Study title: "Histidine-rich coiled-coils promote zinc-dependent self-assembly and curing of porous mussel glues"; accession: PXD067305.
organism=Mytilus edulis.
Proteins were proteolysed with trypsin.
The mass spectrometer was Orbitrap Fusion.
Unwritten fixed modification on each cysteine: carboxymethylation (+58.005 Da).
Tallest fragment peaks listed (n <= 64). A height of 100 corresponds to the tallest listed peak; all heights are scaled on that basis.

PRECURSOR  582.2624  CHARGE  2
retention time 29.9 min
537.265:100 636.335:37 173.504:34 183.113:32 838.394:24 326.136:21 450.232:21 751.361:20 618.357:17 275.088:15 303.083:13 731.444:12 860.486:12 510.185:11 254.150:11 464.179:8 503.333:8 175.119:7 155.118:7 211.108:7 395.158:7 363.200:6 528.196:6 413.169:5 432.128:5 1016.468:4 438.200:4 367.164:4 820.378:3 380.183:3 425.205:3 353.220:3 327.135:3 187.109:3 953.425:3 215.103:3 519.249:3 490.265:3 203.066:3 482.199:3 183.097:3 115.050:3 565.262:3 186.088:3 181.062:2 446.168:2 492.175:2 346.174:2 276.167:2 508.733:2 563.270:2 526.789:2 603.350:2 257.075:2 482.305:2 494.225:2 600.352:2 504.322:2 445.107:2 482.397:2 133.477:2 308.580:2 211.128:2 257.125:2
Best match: D[-18.0106]LDSDVSSSTR
Confidence in the match: 85%
Competing matches: none
Calculated mass: 1162.5102 Da; Error: +0.0 ppm; Explained intensity: 60%; Bonds covered: 9 of 10; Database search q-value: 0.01; Protein: Paramyosin (MEDL_24660, A0A8S3RM96); Observed mass: 1162.510 Da; Stretches of unproven order: D1-L2
Ion assignments: 175.119 [y1]; 183.113 [a2]; 187.109 [VS internal]; 203.066 [DS internal]; 211.108 [b2]; 215.103 [DV internal]; 276.167 [y2]; 326.136 [b3]; 346.174 [y3-NH3]; 363.200 [y3]; 395.158 [b4-H2O]; 413.169 [b4]; 450.232 [y4]; 510.185 [b5-H2O]; 519.249 [y5-H2O]; 528.196 [b5]; 537.265 [y5]; 636.335 [y6]; 751.361 [y7]; 820.378 [y8-H2O]; 838.394 [y8]; 953.425 [y9]